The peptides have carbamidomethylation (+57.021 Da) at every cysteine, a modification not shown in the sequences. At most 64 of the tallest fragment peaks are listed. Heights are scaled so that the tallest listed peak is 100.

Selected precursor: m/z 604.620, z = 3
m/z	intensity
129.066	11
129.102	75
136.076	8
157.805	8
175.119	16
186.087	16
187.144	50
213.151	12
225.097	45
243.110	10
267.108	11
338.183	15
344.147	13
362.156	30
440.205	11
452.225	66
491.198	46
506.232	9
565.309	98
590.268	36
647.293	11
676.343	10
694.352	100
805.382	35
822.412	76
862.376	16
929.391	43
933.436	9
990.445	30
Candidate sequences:
  SHHEVGTGGQQEINYR: 0.99
PTMs: none
Molecular formula: C75H114N26O27
Calculated mass: 1810.8347 Da
Matched intensity: 76%
Backbone bonds with an ion: 12 of 15
Measured neutral mass: 1810.838 Da
Assigned peaks: 175.119 (y1 +R); 338.183 (y2 +Y); 452.225 (y3 +N); 565.309 (y4 +I); 694.352 (y5 +E); 822.412 (y6 +Q); 225.097 (b2 +SH); 362.156 (b3 +H); 491.198 (b4 +E); 590.268 (b5 +V); 647.293 (b6 +G); 862.376 (b9 +TGG); 990.445 (b10 +Q); 676.343 (y5-18); 805.382 (y6-17); 933.436 (y7-17); 344.147 (b3-18); 186.087 (internal GQ); 243.110 (internal GGQ); 267.108 (internal HE); 136.076 (imm Y)

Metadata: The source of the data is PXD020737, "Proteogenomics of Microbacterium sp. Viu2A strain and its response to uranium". The sample was obtained from Microbacterium sp. Recorded for this sample: strain: Viu2A. Peptides were generated by digestion with trypsin. Tandem mass spectra were obtained on Q Exactive HF.